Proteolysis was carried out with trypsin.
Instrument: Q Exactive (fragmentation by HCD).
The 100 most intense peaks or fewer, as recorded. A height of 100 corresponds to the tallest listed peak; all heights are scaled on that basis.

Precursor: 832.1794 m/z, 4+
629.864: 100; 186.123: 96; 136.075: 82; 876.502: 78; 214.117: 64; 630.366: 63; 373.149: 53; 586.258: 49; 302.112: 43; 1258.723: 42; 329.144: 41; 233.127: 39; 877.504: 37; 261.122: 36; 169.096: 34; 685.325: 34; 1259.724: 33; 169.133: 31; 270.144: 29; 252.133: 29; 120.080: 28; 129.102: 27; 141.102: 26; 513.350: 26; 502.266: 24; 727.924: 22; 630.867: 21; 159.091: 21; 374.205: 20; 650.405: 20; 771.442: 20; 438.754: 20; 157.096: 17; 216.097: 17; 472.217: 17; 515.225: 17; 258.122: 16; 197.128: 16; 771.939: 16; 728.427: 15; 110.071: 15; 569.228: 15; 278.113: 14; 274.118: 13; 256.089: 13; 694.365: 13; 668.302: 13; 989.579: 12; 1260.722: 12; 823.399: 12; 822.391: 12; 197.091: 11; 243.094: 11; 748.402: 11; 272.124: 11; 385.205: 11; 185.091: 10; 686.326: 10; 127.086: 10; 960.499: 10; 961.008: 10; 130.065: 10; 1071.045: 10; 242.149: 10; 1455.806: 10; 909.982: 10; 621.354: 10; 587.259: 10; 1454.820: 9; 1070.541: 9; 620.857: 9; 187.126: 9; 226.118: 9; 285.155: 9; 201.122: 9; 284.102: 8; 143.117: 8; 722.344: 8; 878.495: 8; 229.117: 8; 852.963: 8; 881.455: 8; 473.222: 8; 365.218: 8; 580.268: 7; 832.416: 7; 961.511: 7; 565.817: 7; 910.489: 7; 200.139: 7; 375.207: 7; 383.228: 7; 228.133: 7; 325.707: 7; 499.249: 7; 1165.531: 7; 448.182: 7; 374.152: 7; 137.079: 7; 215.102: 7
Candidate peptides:
1. NVDWAVPYLQGYTNYSPVPATLPEHPLRK 99%
Calculated mass: 3324.6931 Da
Precursor error: -1.4 ppm
Intensity explained: 84%
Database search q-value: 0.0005
Observed mass: 3324.688 Da
Assignments:
513.350 → y4
650.405 → y5
325.707 → y5^2+
876.502 → y7
438.754 → y7^2+
989.579 → y8
1258.723 → y11
629.864 → y11^2+
727.924 → y13^2+
771.442 → y14^2+
852.963 → y15^2+
909.982 → y16^2+
214.117 → b2
329.144 → b3
515.225 → b4
586.258 → b5
685.325 → b6
129.102 → y1-H2O
200.139 → y3-NH3^2+
620.857 → y11-H2O^2+
621.354 → y11-NH3^2+
197.091 → b2-NH3
569.228 → b5-NH3
668.302 → b6-NH3
186.123 → a2
141.102 → internal PA-CO
157.096 → internal SP-CO
169.096 → internal PA
169.133 → internal VP-CO
185.091 → internal SP
197.128 → internal VP
215.102 → internal VD
216.097 → internal TN
233.127 → internal PY-CO
242.149 → internal LQ
252.133 → internal PAT-H2O
258.122 → internal WA
261.122 → internal PY
270.144 → internal PAT
274.118 → internal DW-CO
278.113 → internal NY
302.112 → internal DW
365.218 → internal PVPA
373.149 → internal DWA
374.205 → internal PYL
383.228 → internal PATL
472.217 → internal VDWA
502.266 → internal PYLQ
722.344 → internal PYLQGY
110.071 → immonium H
136.075 → immonium Y
159.091 → immonium W
137.079 → immonium Y 13C
187.126 → a2 13C
374.152 → internal DWA 13C
375.207 → internal PYL 13C
473.222 → internal VDWA 13C
587.259 → b5 13C
630.366 → y11^2+ 13C
630.867 → y11^2+ 13C2
686.326 → b6 13C
728.427 → y13^2+ 13C
771.939 → y14^2+ 13C
877.504 → y7 13C
910.489 → y16^2+ 13C
1259.724 → y11 13C
1260.722 → y11 13C2